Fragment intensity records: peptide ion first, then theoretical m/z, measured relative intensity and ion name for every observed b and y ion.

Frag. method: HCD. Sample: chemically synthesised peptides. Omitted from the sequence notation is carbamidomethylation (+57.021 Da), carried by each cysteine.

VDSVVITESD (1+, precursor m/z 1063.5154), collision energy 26
[134.045, 2](y1) [215.103, 2](b2) [221.077, 5](y2) [302.135, 21](b3) [350.119, 6](y3)
[401.203, 100](b4) [451.167, 12](y4) [500.271, 78](b5) [564.251, 24](y5) [663.320, 13](y6)
[714.403, 14](b7) [843.446, 10](b8)

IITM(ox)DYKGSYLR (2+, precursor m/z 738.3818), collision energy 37
[175.119, 50](y1) [227.175, 32](b2) [443.743, 15](y7++) [595.320, 100](y5) [625.298, 21](y10++)
[723.415, 67](y6) [886.478, 81](y7) [1001.505, 75](y8)

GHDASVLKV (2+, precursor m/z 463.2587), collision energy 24
[118.086, 3](y1) [195.088, 50](b2) [246.181, 39](y2) [310.115, 14](b3) [340.672, 1](b7++)
[359.265, 9](y3) [381.152, 8](b4) [404.719, 10](b8++) [434.748, 11](y8++) [458.334, 2](y4)
[468.184, 7](b5) [545.366, 6](y5) [567.252, 37](b6) [616.403, 14](y6) [680.336, 100](b7)
[731.430, 54](y7) [808.431, 5](b8)

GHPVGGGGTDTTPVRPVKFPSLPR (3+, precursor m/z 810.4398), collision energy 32
[175.119, 4](y1) [195.088, 80](b2) [272.172, 4](y2) [292.140, 5](b3) [385.256, 1](y3)
[391.209, 4](b4) [448.230, 2](b5) [505.252, 1](b6) [562.273, 1](b7) [569.341, 2](y5)
[598.867, 1](y10++) [648.401, 1](y11++) [696.927, 4](y12++) [716.409, 1](y6) [747.451, 2](y13++)
[797.975, 23](y14++) [835.369, 1](b10) [855.489, 2](y15++) [906.012, 1](y16++) [934.523, 3](y17++)
[963.034, 4](y18++) [991.545, 10](y19++) [1020.055, 63](y20++) [1040.625, 4](y9) [1069.589, 16](y21++)
[1079.574, 1](b22++) [1118.116, 100](y22++) [1392.847, 1](y12)

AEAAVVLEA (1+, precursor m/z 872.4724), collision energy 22
[201.087, 2](b2) [219.098, 2](y2) [272.124, 5](b3) [332.182, 3](y3) [343.161, 14](b4)
[431.250, 11](y4) [442.230, 68](b5) [530.318, 6](y5) [541.298, 100](b6) [601.356, 2](y6)
[654.382, 86](b7) [672.393, 2](y7) [783.425, 74](b8)

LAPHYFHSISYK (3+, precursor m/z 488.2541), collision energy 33
[147.113, 31](y1) [185.128, 33](b2) [310.176, 24](y2) [367.695, 12](y6++) [397.208, 42](y3)
[433.719, 3](b7++) [441.229, 6](y7++) [477.235, 4](b8++) [510.292, 16](y4) [522.761, 19](y8++)
[577.293, 1](b10++) [591.291, 100](y9++) [597.324, 47](y5) [639.817, 46](y10++) [675.336, 6](y11++)
[729.372, 1](b6) [734.383, 24](y6) [866.431, 2](b7) [881.452, 33](y7) [953.463, 1](b8)
[1044.515, 48](y8) [1181.574, 7](y9)

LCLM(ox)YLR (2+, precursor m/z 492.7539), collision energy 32
[175.119, 23](y1) [274.122, 55](b2) [288.203, 9](y2) [356.197, 4](y5++) [387.206, 5](b3)
[436.212, 20](y6++) [451.266, 33](y3) [598.302, 49](y4) [697.305, 1](b5) [711.386, 100](y5)
[871.416, 53](y6)

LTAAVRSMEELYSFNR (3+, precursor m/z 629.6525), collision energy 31
[175.119, 14](y1) [215.139, 19](b2) [262.135, 2](y4++) [289.162, 2](y2) [343.666, 2](y5++)
[357.213, 3](b4) [436.230, 6](y3) [523.262, 24](y4) [601.316, 4](b11++) [686.326, 28](y5)
[699.415, 4](b7) [765.872, 10](y12++) [799.410, 8](y6) [801.391, 19](y13++) [830.455, 4](b8)
[836.909, 100](y14++) [887.433, 43](y15++) [928.452, 6](y7) [959.498, 5](b9) [1088.541, 14](b10)
[1188.535, 2](y9) [1201.625, 4](b11) [1275.567, 2](y10)

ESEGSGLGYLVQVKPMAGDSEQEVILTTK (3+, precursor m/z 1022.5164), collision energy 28
[147.113, 15](y1) [217.082, 31](b2) [248.160, 22](y2) [346.124, 9](b3) [349.208, 37](y3)
[462.292, 58](y4) [547.199, 9](b6) [575.376, 23](y5) [674.445, 9](y6) [695.857, 9](y13++)
[717.305, 8](b8) [724.375, 9](b14++) [803.487, 9](y7) [809.903, 46](y15++) [838.422, 9](b16++)
[873.940, 68](b17++) [873.951, 68](y16++) [880.368, 10](b9) [923.485, 11](y17++) [987.514, 24](y18++)
[1037.048, 26](y19++) [1093.590, 34](y20++) [1147.620, 25](y10) [1175.122, 12](y21++) [1203.633, 60](y22++)
[1260.175, 10](y23++) [1288.686, 22](y24++) [1319.648, 28](b13) [1319.669, 28](y12) [1332.202, 13](y25++)
[1360.712, 18](y26++) [1390.706, 16](y13) [1618.799, 100](y15) [1746.873, 18](b17) [1746.894, 18](y16)

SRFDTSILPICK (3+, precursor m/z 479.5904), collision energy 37
[147.113, 14](y1) [244.140, 6](b2) [259.144, 21](y4++) [307.143, 100](y2) [391.209, 2](b3)
[420.228, 18](y3) [506.236, 30](b4) [517.280, 83](y4) [607.283, 11](b5) [630.364, 15](y5)
[694.315, 63](b6) [743.448, 1](y6) [807.400, 32](b7) [920.484, 2](b8)

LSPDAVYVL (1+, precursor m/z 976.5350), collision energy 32
[201.123, 16](b2) [231.170, 12](y2) [298.176, 4](b3) [394.234, 5](y3) [413.203, 10](b4)
[484.240, 85](b5) [583.309, 100](b6) [746.372, 56](b7) [776.419, 14](y7) [845.440, 15](b8)